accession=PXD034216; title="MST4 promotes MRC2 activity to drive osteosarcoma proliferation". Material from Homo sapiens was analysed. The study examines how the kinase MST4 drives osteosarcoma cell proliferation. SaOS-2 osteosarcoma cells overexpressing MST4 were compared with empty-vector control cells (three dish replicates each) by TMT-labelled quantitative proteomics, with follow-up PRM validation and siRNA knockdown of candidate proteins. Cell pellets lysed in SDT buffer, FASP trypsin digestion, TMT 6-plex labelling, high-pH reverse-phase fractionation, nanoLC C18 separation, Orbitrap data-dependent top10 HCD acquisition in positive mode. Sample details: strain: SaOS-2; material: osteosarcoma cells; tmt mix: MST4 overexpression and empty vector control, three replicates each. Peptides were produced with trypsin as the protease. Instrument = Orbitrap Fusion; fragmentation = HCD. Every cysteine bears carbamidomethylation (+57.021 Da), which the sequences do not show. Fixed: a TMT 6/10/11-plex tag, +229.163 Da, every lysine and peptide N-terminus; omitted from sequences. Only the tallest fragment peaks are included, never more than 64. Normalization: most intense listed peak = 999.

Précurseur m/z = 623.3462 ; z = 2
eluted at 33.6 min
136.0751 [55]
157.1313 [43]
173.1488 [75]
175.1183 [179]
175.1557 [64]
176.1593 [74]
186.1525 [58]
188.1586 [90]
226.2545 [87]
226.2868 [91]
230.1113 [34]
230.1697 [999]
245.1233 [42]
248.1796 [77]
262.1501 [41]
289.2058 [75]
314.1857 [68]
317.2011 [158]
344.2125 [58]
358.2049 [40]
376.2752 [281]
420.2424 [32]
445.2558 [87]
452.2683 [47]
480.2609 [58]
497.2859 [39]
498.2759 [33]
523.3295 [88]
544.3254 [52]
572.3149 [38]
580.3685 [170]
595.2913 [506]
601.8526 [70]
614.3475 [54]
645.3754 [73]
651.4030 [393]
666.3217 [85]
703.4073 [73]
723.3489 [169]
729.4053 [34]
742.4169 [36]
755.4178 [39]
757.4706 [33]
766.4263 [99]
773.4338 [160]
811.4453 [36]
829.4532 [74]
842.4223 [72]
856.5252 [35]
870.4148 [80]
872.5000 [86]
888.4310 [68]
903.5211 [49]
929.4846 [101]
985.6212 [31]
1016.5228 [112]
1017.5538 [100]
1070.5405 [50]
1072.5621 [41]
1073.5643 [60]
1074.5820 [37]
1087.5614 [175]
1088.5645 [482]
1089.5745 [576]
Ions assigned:
y1	376.2752
y3	580.3685
y4	651.4030
y5	766.4263
y6	929.4846
b1	317.2011
b2	480.2609
b3	595.2913
b4	666.3217
b5	723.3489
b6	870.4148
a1	289.2058
a2	452.2683
a6	842.4223
p-H2O++	614.3475
imm. Y	136.0751
whole tag	230.1697
Proposed peptide: SYDAGFK [almost certain]
Formula: C52[13C]8H90N10[15N]2O16 | Intensity explained: 46% | Bonds covered: 6 of 6 | From protein: Pogo transposable element with KRAB domain (POGK, Q9P215) | Protein positions: 199-205 | Taxon: Homo sapiens | Measured neutral mass: 1244.678 Da